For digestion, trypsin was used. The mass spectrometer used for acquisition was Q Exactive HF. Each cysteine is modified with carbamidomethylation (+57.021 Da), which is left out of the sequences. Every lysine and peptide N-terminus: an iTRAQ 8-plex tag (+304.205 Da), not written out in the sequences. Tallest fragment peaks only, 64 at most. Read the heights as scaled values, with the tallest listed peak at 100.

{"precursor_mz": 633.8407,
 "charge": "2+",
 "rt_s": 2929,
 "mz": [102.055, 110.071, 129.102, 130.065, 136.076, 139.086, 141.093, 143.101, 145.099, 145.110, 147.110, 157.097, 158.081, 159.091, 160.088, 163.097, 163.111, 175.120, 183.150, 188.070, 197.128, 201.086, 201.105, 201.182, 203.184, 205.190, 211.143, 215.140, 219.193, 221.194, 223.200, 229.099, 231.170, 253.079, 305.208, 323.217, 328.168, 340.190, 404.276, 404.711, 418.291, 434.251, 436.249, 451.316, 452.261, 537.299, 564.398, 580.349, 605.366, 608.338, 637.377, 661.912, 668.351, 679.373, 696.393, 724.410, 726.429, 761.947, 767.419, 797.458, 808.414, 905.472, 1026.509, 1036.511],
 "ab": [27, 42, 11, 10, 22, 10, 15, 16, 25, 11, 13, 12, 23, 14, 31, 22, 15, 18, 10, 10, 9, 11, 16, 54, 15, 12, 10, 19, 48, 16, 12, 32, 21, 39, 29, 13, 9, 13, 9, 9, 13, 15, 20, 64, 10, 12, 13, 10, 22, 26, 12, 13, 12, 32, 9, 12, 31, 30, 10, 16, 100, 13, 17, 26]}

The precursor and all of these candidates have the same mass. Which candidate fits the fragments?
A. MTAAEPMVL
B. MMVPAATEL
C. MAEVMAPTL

Select A (MTAAEPMVL).

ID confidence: very high, 99%
Peak labels: {"b5": 808.41, "b4": 679.37, "immonium E": 102.06, "b7": 1036.51, "b3": 608.34, "y2": 231.17, "b1": 436.25, "b6": 905.47, "b2": 537.30, "a3": 580.35, "internal PMV": 328.17}